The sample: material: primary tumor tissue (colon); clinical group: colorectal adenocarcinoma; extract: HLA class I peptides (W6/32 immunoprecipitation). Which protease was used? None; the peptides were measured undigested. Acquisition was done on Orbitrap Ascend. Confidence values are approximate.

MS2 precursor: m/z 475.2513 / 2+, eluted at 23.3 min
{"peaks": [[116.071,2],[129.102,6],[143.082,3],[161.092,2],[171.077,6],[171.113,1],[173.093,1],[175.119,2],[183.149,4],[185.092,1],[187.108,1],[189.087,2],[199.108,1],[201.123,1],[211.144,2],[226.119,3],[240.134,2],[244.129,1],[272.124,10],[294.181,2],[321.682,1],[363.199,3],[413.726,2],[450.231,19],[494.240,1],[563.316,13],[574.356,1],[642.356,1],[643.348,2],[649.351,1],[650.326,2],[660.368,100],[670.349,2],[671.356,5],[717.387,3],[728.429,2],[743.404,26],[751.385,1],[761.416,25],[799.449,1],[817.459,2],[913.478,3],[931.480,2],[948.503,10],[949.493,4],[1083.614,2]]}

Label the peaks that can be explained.
175.119 -> y1 +R; 363.199 -> y3 +ST; 450.231 -> y4 +S; 563.316 -> y5 +L; 660.368 -> y6 +P; 761.416 -> y7 +T; 189.087 -> b2 +ST; 642.356 -> y6-H2O; 643.348 -> y6-NH3; 321.682 -> y6-H2O++; 743.404 -> y7-H2O; 171.077 -> b2-H2O; 272.124 -> b3-H2O; 161.092 -> a2; 949.493 -> p; 171.113 -> internal TP-CO; 183.149 -> internal PL-CO; 199.108 -> internal TP; 201.123 -> internal LS; 211.144 -> internal PL

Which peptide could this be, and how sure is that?
STTPLSSTR
Confidence: almost certain
Lower-ranked matches: -